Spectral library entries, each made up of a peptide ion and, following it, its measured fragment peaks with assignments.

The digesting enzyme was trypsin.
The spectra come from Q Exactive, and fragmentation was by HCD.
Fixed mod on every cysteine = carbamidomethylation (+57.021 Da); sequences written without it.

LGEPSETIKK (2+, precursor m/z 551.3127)
84.045 14 immonium E-H2O
84.081 52 immonium K-NH3
86.094 2
86.097 100 immonium L/I
89.163 3
92.139 5
101.071 4
101.108 6 immonium K
102.055 58 immonium E
110.072 6
113.071 5
120.081 4
129.102 73 y1-H2O
130.050 3
130.086 10 y1-NH3
136.076 13
143.118 14 a2
147.113 28 y1
159.076 5 int. GE-CO
167.093 5
171.113 66 b2
175.119 9
181.097 3
185.092 4 int. PS
187.071 17 int. GE
197.165 3
200.139 3
215.139 3 int. TI
221.059 8
227.103 4 int. EP
239.095 3
242.186 5 int. IK
257.197 3 y2-H2O
260.197 11
272.160 6 a3
275.208 10 y2
292.129 13
296.124 3 int. EPS-H2O
300.155 16 b3
314.135 5 int. EPS
334.184 3
388.293 3 y3
392.732 3 y7-H2O++
397.171 7
401.737 38 y7++
415.182 6 int. PSET
457.253 16 y8-H2O++
473.281 4
489.340 5 y4
494.769 7 y9++
495.228 4
510.256 6
511.294 3
528.266 6 int. PSETI
611.290 3
656.361 4 int. PSETIK
674.369 3
705.414 10 y6
784.452 3 y7-H2O
802.466 66 y7
860.410 9
931.505 5 y8
973.493 7
988.531 20 y9
Assignment confidence: very strong, 99%

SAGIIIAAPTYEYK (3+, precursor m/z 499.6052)
120.081 84
127.087 18
129.102 91 y1-H2O
130.065 19
130.086 28 y1-NH3
131.082 100 a2
136.076 62 immonium Y
143.118 62 int. GI-CO
147.113 57 y1
155.082 25
159.076 49 b2
159.113 18
171.113 54 int. GI
180.102 27
181.097 19 int. PT-H2O
183.113 33
185.129 19 int. IA
187.144 37
197.128 22
199.108 40 int. PT
199.180 46 int. II-CO
201.123 21
215.139 23
216.098 48 b3
227.175 26 int. II
242.150 17 int. AGI
248.160 27
261.156 20
265.118 18 int. TY
270.108 22
284.124 28
284.197 28 int. GII
293.113 28 int. YE
296.197 44
301.187 52 a4
310.176 73 y2
311.172 23 b4-H2O
314.208 20
325.151 17
327.130 29
329.182 83 b4
344.161 18
347.229 19
355.198 20
394.208 26
400.219 17
400.695 73 y6++
414.271 20 a5
421.208 21 y3-H2O
424.256 26 b5-H2O
439.219 21 y3
440.215 18
442.267 60 b5
491.214 48 int. PTYE
495.293 17
513.303 23
555.351 23 b6
573.325 17
602.282 40 y4
630.346 93
703.329 43 y5
800.382 94 y6
871.420 19 y7
942.456 28 y8
Assignment confidence: very strong, 99%

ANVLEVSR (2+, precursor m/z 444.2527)
67.038 3
70.066 3
72.081 21 immonium V
73.047 4
74.061 3
84.045 3 immonium E-H2O
84.081 2
86.097 26 immonium L/I
87.056 2 immonium N
88.040 2
91.058 2
92.139 3
101.071 2
102.055 4 immonium E
110.072 2
112.087 2 immonium R-NH3
115.087 1
120.081 8
129.102 3
130.050 1
130.087 2
136.076 1
141.066 13
145.097 11
147.113 2
149.045 3
157.134 2
158.092 9 a2
167.056 3
169.061 19 b2-NH3
173.092 8
175.119 13 y1
185.165 5 int. VL-CO
186.087 100 b2
186.124 7 int. NV-CO
213.160 3 int. VL
214.119 4 int. NV
215.139 2 int. LE-CO
240.134 18
243.134 6 int. LE
245.124 7 y2-NH3
257.161 3 a3
262.151 6 y2
268.129 5 b3-NH3
270.124 2
285.156 18 b3
308.197 1
329.193 1
341.018 2
342.203 2 int. VLE
344.192 2 y3-NH3
353.218 12
359.028 14
361.219 18 y3
435.739 1 prec-NH3++
436.220 2
472.251 5 y4-H2O
474.266 6
490.262 50 y4
603.309 5
603.347 52 y5
702.414 21 y6
716.394 6
816.456 2 y7
Assignment confidence: very strong, 99%